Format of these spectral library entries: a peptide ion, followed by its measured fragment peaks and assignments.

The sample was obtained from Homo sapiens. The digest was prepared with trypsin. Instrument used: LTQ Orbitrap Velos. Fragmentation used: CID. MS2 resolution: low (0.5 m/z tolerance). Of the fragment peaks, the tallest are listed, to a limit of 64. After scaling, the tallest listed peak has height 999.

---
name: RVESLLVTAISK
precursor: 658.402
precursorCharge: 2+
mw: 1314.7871
peakList:
  234.07: 324  # y2
  299.18: 188
  367.37: 158  # b3-H2O
  427.09: 247
  432.34: 232
  440.86: 691
  449.69: 164
  476.38: 228
  519.37: 336  # y5
  531.32: 180
  537.09: 209
  542.32: 171
  543.45: 247
  550.73: 359
  566.28: 230
  568.04: 307
  585.49: 545  # b5
  586.44: 297
  589.85: 207
  594.88: 331
  600.60: 159
  614.19: 250
  616.97: 226
  618.20: 198
  624.09: 225
  625.16: 190
  625.86: 157
  627.51: 182
  628.64: 173
  630.78: 213
  698.50: 858  # b6
  699.54: 357  # b6 isotope
  757.37: 437
  758.43: 357
  760.94: 216
  769.57: 305
  780.59: 180  # b7-NH3
  781.52: 189
  797.61: 640  # b7
  798.62: 163  # b7 isotope
  801.49: 221
  824.35: 240
  825.15: 156
  832.58: 458
  852.65: 186
  856.59: 243
  860.26: 391
  880.72: 244
  881.47: 268  # b8-NH3
  888.54: 503
  889.53: 256
  898.64: 329  # b8
  899.75: 214  # b8 isotope
  931.35: 354  # y9
  932.51: 211  # y9 isotope
  969.60: 999  # b9
  970.70: 442  # b9 isotope
  1017.62: 340
  1018.57: 216
  1054.70: 205
  1082.69: 667  # b10
  1083.67: 470  # b10 isotope
  1169.65: 341  # b11
  1170.82: 315  # b11 isotope
Confidence: confident

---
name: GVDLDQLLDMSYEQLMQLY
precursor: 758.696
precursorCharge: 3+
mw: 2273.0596
peakList:
  260.28: 54
  295.22: 116  # y2
  373.33: 62
  405.39: 44
  423.28: 50  # y3
  449.34: 56
  536.90: 56
  547.25: 68
  554.29: 83  # y4
  585.33: 105  # b11-H2O++
  590.48: 56
  596.30: 47
  597.44: 50
  610.33: 48  # b6-H2O
  613.20: 51
  626.42: 49
  628.40: 104  # b6
  639.91: 41
  646.66: 60
  667.37: 78  # y5
  683.39: 51
  699.26: 56
  701.41: 54
  713.15: 94
  714.17: 77
  722.17: 100
  723.59: 76
  724.50: 59
  778.54: 52
  787.36: 54
  804.46: 99  # b14++
  807.88: 49
  837.44: 42  # b8-NH3
  852.61: 55
  854.48: 222  # b8
  861.16: 300  # b15++
  861.99: 108
  867.51: 59
  868.47: 43
  871.48: 41
  880.60: 81
  915.59: 44
  923.31: 73
  924.81: 103
  926.85: 272  # b16++
  969.10: 146
  970.64: 76
  981.91: 80
  982.53: 48
  990.82: 371  # b17++
  991.60: 71
  1038.25: 86  # b18-H2O++
  1047.26: 999  # b18++
  1048.12: 429
  1093.58: 52
  1100.57: 109  # b10
  1101.57: 64  # b10 isotope
  1126.57: 108
  1127.51: 48
  1187.67: 101  # b11
  1239.57: 90
  1240.56: 47
  1350.70: 53  # b12
  1607.77: 95  # b14
Confidence: confident

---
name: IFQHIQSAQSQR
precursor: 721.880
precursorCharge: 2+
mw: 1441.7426
peakList:
  249.17: 47
  251.21: 46
  361.39: 51  # a3
  379.28: 43
  390.33: 64  # y3
  441.33: 44
  498.27: 135  # a4
  518.31: 127  # y4
  526.24: 182  # b4
  527.61: 329  # b9++ or y9++
  528.25: 123
  574.54: 49
  583.09: 420
  583.90: 78
  588.43: 75
  589.41: 211  # y5
  590.45: 51  # y5 isotope
  605.52: 56
  611.43: 133  # a5
  612.43: 68
  619.86: 53
  630.20: 47
  639.35: 443  # b5
  640.44: 94  # b5 isotope
  642.49: 46
  645.73: 56
  648.03: 115
  650.38: 44
  651.27: 102
  656.74: 44
  657.58: 57
  658.57: 54
  664.08: 78
  665.50: 223  # y11++
  670.57: 45
  676.38: 576  # y6
  677.54: 189  # y6 isotope
  681.17: 51
  682.19: 116
  688.37: 49
  689.21: 66
  692.19: 42
  693.58: 49
  695.37: 42
  767.50: 125  # b6
  768.55: 56  # b6 isotope
  786.41: 121  # y7-H2O
  787.50: 153  # y7-NH3
  788.43: 47  # y7-NH3 isotope
  804.47: 999  # y7
  805.43: 296  # y7 isotope
  882.46: 42
  910.29: 58
  911.24: 52
  912.01: 113
  912.67: 85
  917.52: 438  # y8
  918.53: 240  # y8 isotope
  948.64: 47
  976.26: 118
  1017.77: 42
  1054.59: 365  # y9
  1055.61: 158  # y9 isotope
  1182.70: 53  # y10
Confidence: confident

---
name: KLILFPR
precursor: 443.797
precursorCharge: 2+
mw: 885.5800
peakList:
  129.06: 97
  175.19: 22  # y1
  197.15: 124
  198.16: 14
  224.22: 28  # b2-H2O
  225.20: 97  # b2-NH3
  227.19: 16
  242.31: 75  # b2
  255.25: 18
  272.31: 52  # y2
  318.87: 15
  320.45: 14
  327.35: 17
  337.33: 64  # b3-H2O
  338.32: 64
  355.35: 93  # b3
  356.38: 15  # b3 isotope
  359.30: 23
  384.70: 19
  392.02: 19
  398.95: 14
  402.46: 25
  419.36: 275  # y3
  420.35: 85  # y3 isotope
  451.53: 22  # b4-NH3
  456.58: 20
  459.36: 13
  468.42: 72  # b4
  474.78: 16
  476.64: 17
  477.27: 13
  482.35: 15
  489.54: 22
  490.64: 18
  492.54: 14
  508.13: 16
  512.32: 27
  516.35: 20
  522.48: 22
  525.18: 21
  531.37: 16
  532.39: 571  # y4
  533.36: 198  # y4 isotope
  534.42: 34
  543.18: 21
  558.06: 15
  564.69: 13
  598.23: 31
  601.61: 20
  615.61: 40  # b5
  616.46: 20  # b5 isotope
  625.37: 15
  626.49: 24
  627.50: 16
  637.48: 26
  645.47: 999  # y5
  646.48: 379  # y5 isotope
  647.49: 77
  750.46: 13
  758.55: 644  # y6
  759.55: 299  # y6 isotope
  760.67: 42
  768.67: 45
  769.55: 21
Confidence: confident

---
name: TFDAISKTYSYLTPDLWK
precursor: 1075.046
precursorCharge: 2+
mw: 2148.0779
peakList:
  364.20: 168  # b3
  435.27: 133  # b4
  446.36: 315  # y3
  484.20: 85
  530.29: 77  # b5-H2O
  548.28: 95  # b5
  585.27: 81
  658.31: 632  # y5
  659.33: 226  # y5 isotope
  759.44: 594  # y6
  760.40: 166  # y6 isotope
  828.37: 128
  843.28: 161
  854.16: 89
  857.77: 162  # y14++
  864.36: 263  # b8
  865.31: 98  # b8 isotope
  872.49: 309  # y7
  893.39: 243  # y15++
  894.04: 227
  927.83: 85
  989.36: 84
  1001.78: 131
  1008.86: 84
  1009.61: 98
  1010.43: 98
  1027.57: 96  # b9
  1029.87: 189
  1035.32: 208  # y8
  1036.35: 142  # y8 isotope
  1122.44: 468  # y9
  1123.53: 248  # y9 isotope
  1266.80: 108
  1277.55: 107  # b11
  1285.48: 451  # y10
  1286.42: 179  # y10 isotope
  1312.61: 82
  1324.38: 81
  1340.53: 107
  1341.80: 125
  1368.54: 98  # y11-H2O
  1386.58: 999  # y11
  1387.62: 496  # y11 isotope
  1390.59: 302  # b12
  1391.53: 84  # b12 isotope
  1428.37: 123
  1455.75: 150
  1473.61: 144  # b13-H2O
  1474.61: 174  # b13-NH3
  1491.55: 455  # b13
  1492.48: 228  # b13 isotope
  1514.67: 327  # y12
  1515.76: 168  # y12 isotope
  1521.34: 112
  1522.70: 86
  1566.13: 120
  1583.90: 108
  1601.71: 743  # y13
  1602.67: 526  # y13 isotope
  1621.54: 90
  1703.74: 154  # b15
  1704.72: 149  # b15 isotope
  1714.78: 140  # y14
  1816.89: 155  # b16
Confidence: confident

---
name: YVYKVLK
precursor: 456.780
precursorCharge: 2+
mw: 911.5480
peakList:
  136.07: 120
  147.14: 24  # y1
  190.13: 46
  221.16: 17
  235.10: 497  # a2
  236.14: 53
  239.16: 84
  240.18: 27
  260.33: 21  # y2
  263.11: 129  # b2
  264.24: 15
  267.28: 30
  292.14: 22
  325.76: 25  # y5++
  341.51: 16
  359.49: 37  # y3
  375.55: 25
  380.34: 18
  381.39: 18
  407.00: 12
  414.02: 12
  423.33: 13
  425.38: 12
  426.51: 18
  428.47: 12
  431.01: 18
  469.52: 24
  470.38: 12
  482.87: 12
  487.49: 66  # y4
  488.43: 16  # y4 isotope
  497.22: 12
  498.53: 39
  499.27: 29
  500.00: 15
  504.34: 57
  505.33: 15
  513.86: 22
  533.71: 15
  541.51: 18
  545.69: 16
  550.17: 575
  550.89: 313
  551.91: 19
  552.59: 12
  554.23: 15
  555.32: 17
  570.84: 26
  576.42: 16
  577.13: 14
  632.46: 101  # y5-H2O
  633.44: 48
  635.48: 21  # b5-H2O
  636.57: 12
  650.41: 999  # y5
  651.43: 305  # y5 isotope
  652.34: 15
  653.45: 33  # b5
  749.50: 112  # y6
  750.54: 37  # y6 isotope
  766.49: 88  # b6
  767.55: 38  # b6 isotope
  784.60: 20
  785.64: 13
Confidence: confident